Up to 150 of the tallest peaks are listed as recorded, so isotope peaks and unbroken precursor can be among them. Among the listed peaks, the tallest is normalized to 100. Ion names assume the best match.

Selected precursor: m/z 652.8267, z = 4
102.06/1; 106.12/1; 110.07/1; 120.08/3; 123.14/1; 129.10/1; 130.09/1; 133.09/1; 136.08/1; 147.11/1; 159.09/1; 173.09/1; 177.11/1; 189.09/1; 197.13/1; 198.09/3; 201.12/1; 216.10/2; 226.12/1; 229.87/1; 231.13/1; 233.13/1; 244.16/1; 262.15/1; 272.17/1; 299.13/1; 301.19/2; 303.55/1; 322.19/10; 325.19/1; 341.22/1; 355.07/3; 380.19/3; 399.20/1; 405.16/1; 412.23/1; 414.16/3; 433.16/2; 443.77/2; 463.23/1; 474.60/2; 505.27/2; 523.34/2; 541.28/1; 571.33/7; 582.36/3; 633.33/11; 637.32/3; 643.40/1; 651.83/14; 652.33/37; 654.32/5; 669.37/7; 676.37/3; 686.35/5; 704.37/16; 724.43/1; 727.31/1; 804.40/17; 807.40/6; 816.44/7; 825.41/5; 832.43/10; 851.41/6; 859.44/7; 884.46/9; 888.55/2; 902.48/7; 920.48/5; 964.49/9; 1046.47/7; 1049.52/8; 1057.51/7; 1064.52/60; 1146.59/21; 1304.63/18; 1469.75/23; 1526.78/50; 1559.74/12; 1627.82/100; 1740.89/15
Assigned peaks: 102.06 = a1, 110.07 = imm. H, 120.08 = imm. F, 299.13 = int. PSN, 322.19 = y2, 325.19 = int. PNL, 380.19 = b3, 414.16 = int. PSND, 633.33 = y5, 686.35 = b6-H2O, 704.37 = b6, 884.46 = b8-H2O, 902.48 = b8, 1049.52 = b9, 1057.51 = y19-H2O 2+, 1146.59 = b10, 1304.63 = parent 2+, 1559.74 = b14
Hits:
- EIHPNLPTFPSNDPSSNKPVDFR	0.90
Precursor error: +2.3 ppm | Explained intensity: 23% | Bond coverage: 8 of 22 | Protein: MI domain-containing protein (CHLRE_17g696250v5, A0A2K3CNL9) | Species: Chlamydomonas reinhardtii | Precursor neutral mass: 2607.278 Da

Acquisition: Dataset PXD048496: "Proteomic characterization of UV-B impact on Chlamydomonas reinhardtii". Taxonomy: Chlamydomonas reinhardtii. The sample: material: cells, membrane-enriched pellet; treatment: UV-B; time: 16 h; medium: High Salt Medium. Protease for the digest: trypsin. The mass spectrometer was Q Exactive HF.